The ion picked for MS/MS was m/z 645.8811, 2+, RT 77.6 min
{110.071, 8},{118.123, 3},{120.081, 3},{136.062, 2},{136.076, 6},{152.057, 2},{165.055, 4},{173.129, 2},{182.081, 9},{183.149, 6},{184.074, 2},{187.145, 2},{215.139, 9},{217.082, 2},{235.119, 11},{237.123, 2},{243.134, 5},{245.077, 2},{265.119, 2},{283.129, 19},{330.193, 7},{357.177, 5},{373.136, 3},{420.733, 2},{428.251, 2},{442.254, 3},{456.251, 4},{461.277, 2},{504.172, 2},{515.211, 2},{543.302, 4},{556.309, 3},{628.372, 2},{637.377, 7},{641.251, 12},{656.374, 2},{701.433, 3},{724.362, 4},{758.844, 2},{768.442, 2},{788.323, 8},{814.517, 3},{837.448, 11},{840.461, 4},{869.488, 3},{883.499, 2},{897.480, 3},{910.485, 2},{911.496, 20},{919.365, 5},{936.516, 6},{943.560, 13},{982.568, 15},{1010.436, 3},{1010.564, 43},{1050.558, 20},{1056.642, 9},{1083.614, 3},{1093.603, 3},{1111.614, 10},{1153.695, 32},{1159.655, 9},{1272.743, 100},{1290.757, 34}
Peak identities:
* 701.433 = y6
* 814.517 = y7 +I
* 943.560 = y8 +E
* 1056.642 = y9 +I
* 1153.695 = y10 +P
* 235.119 = b2 +HP
* 1159.655 = b10
* 215.139 = y2-H2O
* 330.193 = b3-H2O
* 1290.757 = parent
* 110.071 = imm(H)
Peptide matches:
* HPIEIARQLTL (firm)
Modified residues: none
Molecular formula: C58H99N17O16
Theoretical neutral mass: 1289.7456 Da
Precursor mass error: +1.6 ppm
Share of listed intensity explained: 26%
Backbone bonds with an ion: 6 of 10
Residues whose order the peaks leave open: A6-T10
Another precursor seems to contribute: LENVIRDAVTY (2+, m/z 646.85): y1 182.081, b2 243.134, y2 283.129, b3 357.177, y6 724.362, y7 837.448, b7 840.461, b8 911.496, y8 936.516, b9 1010.564, y9 1050.558, b10 1111.614

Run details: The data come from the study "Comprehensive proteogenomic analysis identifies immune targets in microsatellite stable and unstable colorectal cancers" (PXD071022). Origin (species): Homo sapiens. The sample: material: primary tumor tissue (rectum); clinical group: rectum adenocarcinoma; extract: HLA class I peptides (W6/32 immunoprecipitation). There was no protease digestion in this experiment. Spectra from Orbitrap Ascend.